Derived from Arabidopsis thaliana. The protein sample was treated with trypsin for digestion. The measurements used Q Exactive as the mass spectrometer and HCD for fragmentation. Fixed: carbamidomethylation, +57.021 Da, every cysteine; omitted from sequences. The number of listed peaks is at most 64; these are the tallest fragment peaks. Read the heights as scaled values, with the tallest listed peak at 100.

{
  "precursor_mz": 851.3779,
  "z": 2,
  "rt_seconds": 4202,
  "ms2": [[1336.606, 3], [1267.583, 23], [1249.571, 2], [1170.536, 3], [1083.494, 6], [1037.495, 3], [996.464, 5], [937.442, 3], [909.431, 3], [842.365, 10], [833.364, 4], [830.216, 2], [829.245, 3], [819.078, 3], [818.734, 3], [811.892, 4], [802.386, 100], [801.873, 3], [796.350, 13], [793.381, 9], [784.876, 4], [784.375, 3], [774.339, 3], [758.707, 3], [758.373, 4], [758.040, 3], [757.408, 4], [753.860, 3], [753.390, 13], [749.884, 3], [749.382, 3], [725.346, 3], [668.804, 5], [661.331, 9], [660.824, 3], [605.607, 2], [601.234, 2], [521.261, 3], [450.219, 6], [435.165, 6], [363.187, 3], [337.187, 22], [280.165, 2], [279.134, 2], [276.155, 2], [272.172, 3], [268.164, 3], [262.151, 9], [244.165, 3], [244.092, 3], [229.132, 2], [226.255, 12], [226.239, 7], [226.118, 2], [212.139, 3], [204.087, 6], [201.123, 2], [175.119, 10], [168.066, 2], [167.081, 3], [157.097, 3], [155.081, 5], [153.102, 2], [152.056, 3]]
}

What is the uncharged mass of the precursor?
Computed: 1700.741 Da. Method: (m/z − 1.00728) × 2.

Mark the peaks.
276.155 y2+, 363.187 y3+, 450.219 y4+, 521.261 y5+, 796.350 y8+, 909.431 y9+, 996.464 y10+, 1083.494 y11+, 1170.536 y12+, 1267.583 y13+, 774.339 y15++, 155.081 b2+, 268.164 b3+, 435.165 b4+, 1249.571 y13-H2O+, 1336.606 y14-H3PO4+, 668.804 y14-H3PO4++, 725.346 y15-H3PO4++, 753.860 y16-H3PO4++, 337.187 b4-H3PO4+, 601.234 b6-H2O+, 802.386 p-H3PO4++, 842.365 p-H2O++, 201.123 internal SI

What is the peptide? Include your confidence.
PGLS[Phospho]PSSSIGSMASSEK, probability 0.99